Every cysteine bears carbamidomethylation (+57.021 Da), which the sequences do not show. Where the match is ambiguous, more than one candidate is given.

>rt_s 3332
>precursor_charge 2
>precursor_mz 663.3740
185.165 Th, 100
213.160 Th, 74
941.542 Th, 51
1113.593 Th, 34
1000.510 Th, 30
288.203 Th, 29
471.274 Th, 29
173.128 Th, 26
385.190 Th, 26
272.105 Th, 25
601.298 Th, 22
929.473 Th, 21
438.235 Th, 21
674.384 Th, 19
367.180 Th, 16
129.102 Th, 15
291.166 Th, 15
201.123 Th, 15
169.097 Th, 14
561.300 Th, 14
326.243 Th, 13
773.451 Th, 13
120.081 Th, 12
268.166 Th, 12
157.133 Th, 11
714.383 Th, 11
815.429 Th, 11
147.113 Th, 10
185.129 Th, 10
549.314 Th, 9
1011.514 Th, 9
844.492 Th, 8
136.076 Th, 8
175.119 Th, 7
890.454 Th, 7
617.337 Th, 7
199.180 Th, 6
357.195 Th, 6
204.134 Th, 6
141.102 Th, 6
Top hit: LVLANTLYFSGK, probability 0.99
Formula: C63H100N14O17
Intensity explained: 55%
Bonds covered: 10 of 11
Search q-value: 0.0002
Neutral mass: 1324.733 Da
Stretches of unproven order: L1-V2
Peak annotations:
ion	m/z
immonium F	120.081
y1-H2O+	129.102
immonium Y	136.076
y1+	147.113
int LA-CO	157.133
int LA	185.129
a2+	185.165
y2+	204.134
b2+	213.160
y3+	291.166
b3+	326.243
y4+	438.235
y5+	601.298
y6+	714.383
y7+	815.429
y8+	929.473
y9+	1000.510
y10+	1113.593

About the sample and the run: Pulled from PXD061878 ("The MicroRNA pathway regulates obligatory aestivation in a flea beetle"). Source organism: Psylliodes chrysocephalus. Experimental condition: material: whole body, adult females (pool of 4). Digest: trypsin. These are HCD spectra acquired on Q Exactive.